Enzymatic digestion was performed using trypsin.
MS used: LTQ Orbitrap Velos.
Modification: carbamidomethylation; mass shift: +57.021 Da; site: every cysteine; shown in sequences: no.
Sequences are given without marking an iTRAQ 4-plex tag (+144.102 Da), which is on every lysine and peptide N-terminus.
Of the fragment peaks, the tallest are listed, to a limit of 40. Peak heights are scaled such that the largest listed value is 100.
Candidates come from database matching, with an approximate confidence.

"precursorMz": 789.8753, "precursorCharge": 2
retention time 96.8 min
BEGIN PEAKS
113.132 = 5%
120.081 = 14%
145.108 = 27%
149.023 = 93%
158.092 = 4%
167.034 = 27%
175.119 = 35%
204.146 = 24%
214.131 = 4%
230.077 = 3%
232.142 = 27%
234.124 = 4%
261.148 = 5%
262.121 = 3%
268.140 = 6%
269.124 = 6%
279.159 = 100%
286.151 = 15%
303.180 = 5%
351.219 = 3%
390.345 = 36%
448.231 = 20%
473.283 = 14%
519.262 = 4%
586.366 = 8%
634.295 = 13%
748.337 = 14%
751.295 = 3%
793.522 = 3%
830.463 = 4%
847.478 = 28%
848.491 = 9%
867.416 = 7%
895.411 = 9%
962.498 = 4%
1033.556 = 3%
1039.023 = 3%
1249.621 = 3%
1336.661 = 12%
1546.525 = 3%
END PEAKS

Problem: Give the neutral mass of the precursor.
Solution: Multiplying (m/z − 1.00728) by 2 gives a neutral mass of 1577.736 Da.

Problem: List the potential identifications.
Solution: {"SFS[Phospho]ADNFIGIQR": "98%"}

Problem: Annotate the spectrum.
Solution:
175.119  y1+
847.478  y7+
232.142  b1+
145.108  intact tag
204.146  a1+
448.231  b3-H3PO4+
286.151  y2-NH3+
748.337  b6-H3PO4+
473.283  y4+
120.081  F immonium
634.295  b5-H3PO4+
848.491  y7+ isotope
895.411  b7-H3PO4+
586.366  y5+
303.180  y2+
830.463  y7-NH3+
519.262  b4-H3PO4+
234.124  internal NF-CO
962.498  y8+
158.092  y1-NH3+
1033.556  y9+
262.121  internal NF
351.219  a2+
1249.621  y11-H3PO4+
230.077  internal DN

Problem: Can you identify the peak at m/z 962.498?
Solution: At m/z 962.498: y8+, corresponding to the last 8 residues (DNFIGIQR), charge 1+.

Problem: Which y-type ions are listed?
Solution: y1, y2, y4, y5, y7, y8 and y9.

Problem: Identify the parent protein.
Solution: Cyclin-Y-like protein 1 (CCNYL1, Q8N7R7), residues 342 to 353.

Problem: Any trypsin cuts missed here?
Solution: No missed cleavages.